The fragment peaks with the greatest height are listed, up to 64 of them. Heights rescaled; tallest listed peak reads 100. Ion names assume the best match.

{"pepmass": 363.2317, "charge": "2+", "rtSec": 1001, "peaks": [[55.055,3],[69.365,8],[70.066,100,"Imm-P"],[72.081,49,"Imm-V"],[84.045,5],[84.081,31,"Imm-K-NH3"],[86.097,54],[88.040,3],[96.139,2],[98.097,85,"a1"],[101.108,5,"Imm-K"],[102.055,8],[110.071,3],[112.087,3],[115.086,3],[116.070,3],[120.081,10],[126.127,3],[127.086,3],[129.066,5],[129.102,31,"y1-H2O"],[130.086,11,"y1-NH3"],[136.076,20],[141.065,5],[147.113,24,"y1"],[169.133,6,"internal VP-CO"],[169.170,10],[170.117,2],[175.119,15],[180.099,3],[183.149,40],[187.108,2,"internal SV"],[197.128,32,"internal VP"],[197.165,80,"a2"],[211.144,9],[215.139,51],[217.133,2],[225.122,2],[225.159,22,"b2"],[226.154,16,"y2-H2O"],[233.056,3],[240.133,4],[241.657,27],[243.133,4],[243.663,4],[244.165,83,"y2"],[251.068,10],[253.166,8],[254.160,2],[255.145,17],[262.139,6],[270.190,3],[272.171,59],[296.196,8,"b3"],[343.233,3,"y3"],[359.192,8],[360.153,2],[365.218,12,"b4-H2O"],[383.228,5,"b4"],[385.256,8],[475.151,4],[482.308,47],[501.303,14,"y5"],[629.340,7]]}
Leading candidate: (+26.02)-VVASVPK (very likely, 85%)
Modifications: an acetaldehyde adduct on the N-terminus
Error: +0.7 ppm
Measured neutral mass: 724.449 Da
Residues whose order the peaks leave open: V1-V2

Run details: The digesting enzyme was trypsin. Fragment spectra were generated by HCD and measured on Q Exactive.